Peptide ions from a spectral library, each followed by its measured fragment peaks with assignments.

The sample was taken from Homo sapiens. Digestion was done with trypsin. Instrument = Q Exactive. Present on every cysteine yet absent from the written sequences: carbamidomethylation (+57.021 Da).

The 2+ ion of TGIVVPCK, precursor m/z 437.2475
	143.118 / 77
	147.112 / 46 = y1
	159.076 / 109 = b2
	175.118 / 158
	185.164 / 55
	201.123 / 50
	217.133 / 109
	232.140 / 177
	233.091 / 88
	245.128 / 86
	250.151 / 47
	258.090 / 111
	261.087 / 85
	262.150 / 65
	272.160 / 80 = b3
	278.113 / 416
	307.142 / 104 = y2
	322.250 / 71
	332.161 / 59
	337.150 / 64
	340.259 / 205
	360.197 / 51
	402.244 / 62
	404.195 / 999 = y3
	431.234 / 105
	444.219 / 49
	482.272 / 65
	499.297 / 951
	503.263 / 263 = y4
	522.304 / 55
	561.288 / 68
	598.366 / 275
	602.330 / 195 = y5
	647.304 / 56
	660.357 / 79
	664.302 / 46
	712.407 / 150
	785.333 / 50
	938.515 / 45
	1051.593 / 46
Confidence: 0.99

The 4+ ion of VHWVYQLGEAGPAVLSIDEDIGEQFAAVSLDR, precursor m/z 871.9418
	175.118 / 185 = y1
	187.071 / 144 = internal-GE
	237.134 / 92 = b2
	290.146 / 93 = y2
	360.103 / 150 = internal-DED
	403.229 / 140 = y3
	423.212 / 185 = b3
	473.184 / 85 = internal-IDED
	490.260 / 978 = y4
	522.281 / 175 = b4
	560.216 / 93
	589.329 / 515 = y5
	655.293 / 91
	660.366 / 835 = y6
	673.302 / 144
	685.342 / 166 = b5
	731.403 / 999 = y7
	813.401 / 463 = b6
	878.470 / 855 = y8
	926.485 / 469 = b7
	940.461 / 155
	983.509 / 177 = b8
	988.518 / 85 = y9-H2O
	989.500 / 126
	1006.531 / 453 = y9
	1084.547 / 90 = a9
	1112.549 / 471 = b9
	1135.574 / 192 = y10
	1175.571 / 164
	1183.586 / 479 = b10
	1192.592 / 962 = y11
	1240.607 / 707 = b11
	1305.675 / 145 = y12
	1337.654 / 106 = b12
	1408.696 / 456 = b13
	1420.701 / 110 = y13
	1489.749 / 86 = b14-H2O
	1507.765 / 518 = b14
	1664.773 / 166 = y15
	1689.870 / 152 = b16-H2O
Confidence: 0.99

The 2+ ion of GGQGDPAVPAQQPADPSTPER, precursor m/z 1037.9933
	169.097 / 31 = internal-PA
	243.108 / 11 = b3
	268.165 / 31 = internal-PAV
	297.155 / 11 = internal-PAQ
	301.113 / 11 = internal-QGD
	398.129 / 17 = b5-NH3
	401.214 / 33 = y3
	415.157 / 44 = b5
	425.214 / 22 = internal-PAQQ
	440.214 / 17
	469.204 / 30
	510.266 / 13
	514.226 / 18
	583.247 / 64 = b7
	664.297 / 84
	682.315 / 373 = b8
	686.346 / 453 = y6
	708.331 / 50
	801.375 / 11 = y7
	969.463 / 149 = y9
	975.488 / 15
	978.464 / 11 = b11
	1032.595 / 39
	1045.562 / 58
	1080.502 / 15 = y10-NH3
	1097.520 / 32 = y10
	1106.524 / 21 = b12
	1225.575 / 12 = y11
	1375.651 / 28 = y13-H2O
	1393.669 / 999 = y13
	1492.735 / 47 = y14
	1494.752 / 12
	1660.832 / 105 = y16
	1662.810 / 14
Confidence: 0.99